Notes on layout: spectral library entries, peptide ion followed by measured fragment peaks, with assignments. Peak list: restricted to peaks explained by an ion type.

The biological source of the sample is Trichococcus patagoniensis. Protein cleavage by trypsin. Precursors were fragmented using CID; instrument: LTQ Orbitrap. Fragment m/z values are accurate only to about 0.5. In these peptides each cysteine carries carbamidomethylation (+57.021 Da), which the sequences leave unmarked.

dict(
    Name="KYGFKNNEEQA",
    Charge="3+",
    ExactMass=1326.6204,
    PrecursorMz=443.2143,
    data=[
    (201.10,33,"y2-17"),
    (413.44,227,"b10^3"),
    (491.24,101,"b8^2"),
    (555.63,363,"b9^2"),
    (611.09,121,"b10-18^2"),
    (619.73,999,"b10^2"),
    (738.50,25,"b6")
]
)
Reliability: 98%

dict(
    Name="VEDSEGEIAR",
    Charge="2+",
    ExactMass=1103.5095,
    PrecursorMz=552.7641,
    data=[
    (200.96,86,"a2"),
    (228.93,273,"b2"),
    (343.99,43,"b3"),
    (413.16,33,"b4-18"),
    (430.95,72,"b4"),
    (488.24,41,"y4"),
    (543.78,390,"parent-18^2"),
    (545.27,423,"y5"),
    (674.31,96,"y6"),
    (761.22,163,"y7"),
    (876.36,999,"y8"),
    (912.29,50,"b9-18"),
    (930.19,113,"b9"),
    (1005.53,118,"y9")
]
)
Reliability: 99%

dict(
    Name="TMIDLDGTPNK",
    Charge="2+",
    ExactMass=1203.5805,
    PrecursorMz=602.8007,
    data=[
    (232.90,146,"b2"),
    (358.07,114,"y3"),
    (459.10,44,"y4"),
    (593.77,999,"parent-18^2"),
    (631.25,218,"y6"),
    (829.34,43,"b8-18"),
    (847.37,138,"b8"),
    (848.32,90,"b8 isotope"),
    (859.32,281,"y8"),
    (972.29,605,"y9")
]
)
Reliability: 95%

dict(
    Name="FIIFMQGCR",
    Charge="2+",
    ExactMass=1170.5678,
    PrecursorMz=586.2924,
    data=[
    (260.80,678,"b2"),
    (373.96,225,"b3"),
    (392.18,356,"y3"),
    (456.16,402,"y7^2"),
    (520.16,395,"y4"),
    (520.90,260,"b4"),
    (576.99,139,"parent-18^2"),
    (650.94,425,"y5"),
    (780.14,369,"b6"),
    (781.27,110,"b6 isotope"),
    (798.30,812,"y6"),
    (911.34,999,"y7"),
    (997.05,113,"b8")
]
)
Reliability: 99%